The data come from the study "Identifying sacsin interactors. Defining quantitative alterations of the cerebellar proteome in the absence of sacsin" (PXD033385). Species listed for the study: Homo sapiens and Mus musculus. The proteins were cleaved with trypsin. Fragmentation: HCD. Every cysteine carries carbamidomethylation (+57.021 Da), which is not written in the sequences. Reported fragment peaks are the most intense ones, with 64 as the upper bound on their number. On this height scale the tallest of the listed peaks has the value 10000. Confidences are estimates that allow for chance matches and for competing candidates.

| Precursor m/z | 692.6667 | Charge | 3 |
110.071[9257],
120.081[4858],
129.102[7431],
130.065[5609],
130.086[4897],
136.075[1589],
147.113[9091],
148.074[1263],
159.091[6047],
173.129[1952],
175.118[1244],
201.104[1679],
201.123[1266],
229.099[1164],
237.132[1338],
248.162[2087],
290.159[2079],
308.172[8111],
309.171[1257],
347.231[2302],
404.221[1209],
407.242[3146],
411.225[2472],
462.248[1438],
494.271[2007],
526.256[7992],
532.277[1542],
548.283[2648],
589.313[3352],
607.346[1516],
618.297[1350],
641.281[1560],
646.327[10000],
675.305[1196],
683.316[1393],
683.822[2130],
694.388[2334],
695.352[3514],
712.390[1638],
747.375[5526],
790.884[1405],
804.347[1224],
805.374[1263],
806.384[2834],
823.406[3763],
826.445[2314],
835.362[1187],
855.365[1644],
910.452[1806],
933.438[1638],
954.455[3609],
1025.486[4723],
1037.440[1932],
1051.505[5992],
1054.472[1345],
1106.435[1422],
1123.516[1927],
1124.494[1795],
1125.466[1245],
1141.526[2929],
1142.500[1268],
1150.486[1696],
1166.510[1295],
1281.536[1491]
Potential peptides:
#1 GLHVSLSTDDPMQFHYTK, 99%
Calculated mass: 2074.9782 Da
Share of listed intensity explained: 61%
Neutral mass: 2074.978 Da
Annotated peaks: H immonium 110.07 | F immonium 120.08 | y1-H2O 129.10 | y1-NH3 130.09 | Y immonium 136.08 | y1 147.11 | int(SL-CO) 173.13 | int(PM-CO) 201.10 | int(SL) 201.12 | int(PM) 229.10 | int(HV) 237.13 | y2 248.16 | b3-H2O 290.16 | b3 308.17 | b4 407.24 | y3 411.23 | b5 494.27 | y8++ 526.26 | y4 548.28 | b6 607.35 | b12-H2O++ 618.30 | y10++ 641.28 | b7 694.39 | y5 695.35 | int(PMQFHY) 804.35 | y6-NH3 806.38 | y6 823.41 | b9 910.45 | y7 954.46 | b10 1025.49 | y8 1051.51 | y9 1166.51 | y10 1281.54